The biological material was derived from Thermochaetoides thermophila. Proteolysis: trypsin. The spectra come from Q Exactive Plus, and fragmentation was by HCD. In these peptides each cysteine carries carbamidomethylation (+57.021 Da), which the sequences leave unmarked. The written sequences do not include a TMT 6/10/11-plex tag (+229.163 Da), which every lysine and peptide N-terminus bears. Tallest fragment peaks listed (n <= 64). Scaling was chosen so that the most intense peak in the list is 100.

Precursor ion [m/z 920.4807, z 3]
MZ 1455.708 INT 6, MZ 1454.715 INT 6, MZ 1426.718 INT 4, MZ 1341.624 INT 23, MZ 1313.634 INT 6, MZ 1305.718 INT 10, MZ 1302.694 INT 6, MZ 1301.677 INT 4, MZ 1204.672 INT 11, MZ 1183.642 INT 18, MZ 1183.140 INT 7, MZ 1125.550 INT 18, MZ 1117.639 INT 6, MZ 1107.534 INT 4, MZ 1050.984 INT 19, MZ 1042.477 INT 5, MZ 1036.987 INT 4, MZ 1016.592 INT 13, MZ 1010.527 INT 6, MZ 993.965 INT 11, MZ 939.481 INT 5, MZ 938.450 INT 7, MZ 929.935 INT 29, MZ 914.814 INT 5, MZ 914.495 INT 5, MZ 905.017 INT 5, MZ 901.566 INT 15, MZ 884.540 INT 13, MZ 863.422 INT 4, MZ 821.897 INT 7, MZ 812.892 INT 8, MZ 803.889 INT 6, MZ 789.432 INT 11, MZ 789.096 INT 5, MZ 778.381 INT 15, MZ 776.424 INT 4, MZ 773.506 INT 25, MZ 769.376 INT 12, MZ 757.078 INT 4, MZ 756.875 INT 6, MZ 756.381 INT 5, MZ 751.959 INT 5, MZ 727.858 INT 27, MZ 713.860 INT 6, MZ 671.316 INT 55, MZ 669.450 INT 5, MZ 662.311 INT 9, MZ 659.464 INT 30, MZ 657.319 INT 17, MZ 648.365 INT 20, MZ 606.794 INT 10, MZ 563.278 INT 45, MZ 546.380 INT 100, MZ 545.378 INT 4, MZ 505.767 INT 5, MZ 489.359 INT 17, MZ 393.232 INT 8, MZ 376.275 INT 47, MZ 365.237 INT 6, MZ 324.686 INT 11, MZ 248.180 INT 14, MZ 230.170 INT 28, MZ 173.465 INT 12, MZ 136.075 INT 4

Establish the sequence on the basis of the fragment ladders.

The precursor's neutral mass is 2758.420 Da, given m/z 920.4807 and charge 3+.

Start at 19.018 (water plus a proton) and follow the y series from the C-terminus:
y1 376.275: +357.257 = K(+229.16)
y2 489.359: +113.084 = L/I
y3 546.380: +57.021 = G
y4 659.464: +113.084 = L/I
y5 773.506: +114.042 = N
y6 901.566: +128.060 = Q
y7 1016.592: +115.026 = D
y8 1117.639: +101.047 = T
y9 1204.672: +87.033 = S
y10 1305.718: +101.046 = T
How far from the last y ion to MH+? 1453.71 = a stretch that the mass alone does not identify

With a proton (1.007) as the starting point, the b ladder from the N-terminus reads:
b? 648.365: +647.358 = a stretch that the mass alone does not identify
b? 776.424: +128.059 = Q
b? 939.481: +163.057 = Y
b? 1010.527: +71.046 = A
b? 1125.550: +115.023 = D
b? 1341.624: +216.074 = maybe D + T, or E + S; order not shown
b? 1454.715: +113.091 = L/I

Reading, N- to C-terminus: (647.358 Da)QYAD(216.074 Da)LTSTDQNLGLK (unresolved stretches are given as masses). Any L could be I.

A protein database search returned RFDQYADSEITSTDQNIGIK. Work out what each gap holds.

[+229.1629]-RFD weighs 647.359, for the gap of 647.358.
SE weighs 216.075, for the gap of 216.074.
Calculated mass 2758.418 Da; observed 2758.420 Da.

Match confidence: 99%
Annotated peaks: 546.380 is y3 | 671.316 is b9^2 | 376.275 is y1 | 563.278 is b7^2 | 659.464 is y4 | 929.935 is b14^2 | 230.170 is tag ion | 727.858 is b10^2 | 773.506 is y5 | 1341.624 is b9 | 648.365 is b3 | 1050.984 is b16^2 | 1125.550 is b7 | 489.359 is y2 | 901.566 is y6 | 778.381 is b11^2 | 1016.592 is y7 | 884.540 is y6-NH3 | 769.376 is b11-H2O^2 | 1204.672 is y9 | 993.965 is b15^2 | 324.686 is b3^2 | 1305.718 is y10 | 606.794 is b8^2 | 662.311 is b9-H2O^2 | 812.892 is b12-H2O^2 | 821.897 is b12^2 | 1117.639 is y8 | 1010.527 is b6 | 1313.634 is a9 | 1454.715 is b10 | 1455.708 is b10 iso1 | 939.481 is b5 | 1042.477 is b16-NH3^2 | 505.767 is b6^2 | 863.422 is b13-H2O^2 | 136.075 is imm. Y | 1107.534 is b17^2 | 1426.718 is a10 | 776.424 is b4